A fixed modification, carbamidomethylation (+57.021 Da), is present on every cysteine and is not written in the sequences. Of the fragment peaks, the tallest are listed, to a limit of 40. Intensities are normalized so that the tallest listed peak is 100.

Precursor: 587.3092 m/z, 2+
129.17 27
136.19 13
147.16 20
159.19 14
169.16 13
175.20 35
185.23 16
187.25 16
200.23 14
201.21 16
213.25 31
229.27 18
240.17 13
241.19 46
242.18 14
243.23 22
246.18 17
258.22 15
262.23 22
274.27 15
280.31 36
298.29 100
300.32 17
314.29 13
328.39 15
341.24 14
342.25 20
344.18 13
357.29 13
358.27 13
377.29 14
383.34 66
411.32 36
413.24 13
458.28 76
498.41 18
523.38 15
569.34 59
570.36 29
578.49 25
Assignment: VSAANLQLDDK
How sure: 0.98
Modifications: none
Elemental formula: C49H84N14O19
Error: +0.1 ppm
Explained intensity: 18%
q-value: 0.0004
Observed mass: 1172.604 Da
Fragment ions: 147.16 (y1), 262.23 (y2), 377.29 (y3), 187.25 (b2), 258.22 (b3), 129.17 (y1-H2O), 169.16 (b2-H2O), 240.17 (b3-H2O), 159.19 (a2), 578.49 (precursor-H2O^2)

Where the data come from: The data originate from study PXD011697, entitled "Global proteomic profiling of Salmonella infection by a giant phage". Source organism: Salmonella phage SPN3US. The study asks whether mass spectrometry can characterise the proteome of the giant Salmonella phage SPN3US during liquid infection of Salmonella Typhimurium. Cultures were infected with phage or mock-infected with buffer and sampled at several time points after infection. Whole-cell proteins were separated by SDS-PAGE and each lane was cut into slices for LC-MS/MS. Sample conditions: material: cells; medium: M9CA medium with glucose. The protease here was trypsin. Recorded on Orbitrap Fusion Lumos. Low-resolution MS/MS; allow 0.5 m/z on fragment masses.